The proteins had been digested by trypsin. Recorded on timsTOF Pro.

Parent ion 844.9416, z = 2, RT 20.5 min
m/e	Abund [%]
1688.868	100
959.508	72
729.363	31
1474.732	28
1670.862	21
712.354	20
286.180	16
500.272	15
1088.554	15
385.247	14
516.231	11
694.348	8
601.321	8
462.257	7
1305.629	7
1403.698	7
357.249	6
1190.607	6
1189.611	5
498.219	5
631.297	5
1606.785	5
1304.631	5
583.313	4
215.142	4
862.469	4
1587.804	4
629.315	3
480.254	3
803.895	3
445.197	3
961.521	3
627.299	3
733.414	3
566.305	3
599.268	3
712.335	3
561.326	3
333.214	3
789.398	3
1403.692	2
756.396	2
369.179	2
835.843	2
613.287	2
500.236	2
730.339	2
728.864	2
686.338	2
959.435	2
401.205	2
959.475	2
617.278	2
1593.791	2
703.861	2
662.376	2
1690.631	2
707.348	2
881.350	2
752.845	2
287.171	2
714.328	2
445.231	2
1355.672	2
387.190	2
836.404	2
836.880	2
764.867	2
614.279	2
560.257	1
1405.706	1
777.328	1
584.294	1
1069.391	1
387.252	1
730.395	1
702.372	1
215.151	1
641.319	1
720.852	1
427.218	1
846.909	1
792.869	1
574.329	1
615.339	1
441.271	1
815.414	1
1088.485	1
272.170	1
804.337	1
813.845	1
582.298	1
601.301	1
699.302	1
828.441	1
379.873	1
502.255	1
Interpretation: TIAVDTEPEATVESVK - 99%
Elemental formula: C72H121N17O29
Calculated mass: 1687.8516 Da
Precursor error: +10.1 ppm
Intensity explained: 71%
Observed mass: 1687.869 Da
Explained peaks:
ion	m/z
b2	215.142
b3	286.180
y3	333.214
a4	357.249
b4	385.247
internal-AVDT	387.190
internal-EATV	401.205
internal-VDTE	445.197
y4-NH3	445.231
y4	462.257
y9²⁺	480.254
b5	500.272
y5	561.326
b6-H2O	583.313
b6	601.321
internal-PEATVE	627.299
y6	662.376
b7-H2O	712.354
y14-H2O²⁺	728.864
y14-NH3²⁺	729.363
y7	733.414
y9	959.508
y10	1088.554
y11	1189.611
y11 M+1	1190.607
y12	1304.631
y12 M+1	1305.629
y13	1403.692
y14	1474.732
y15	1587.804
prec	1688.868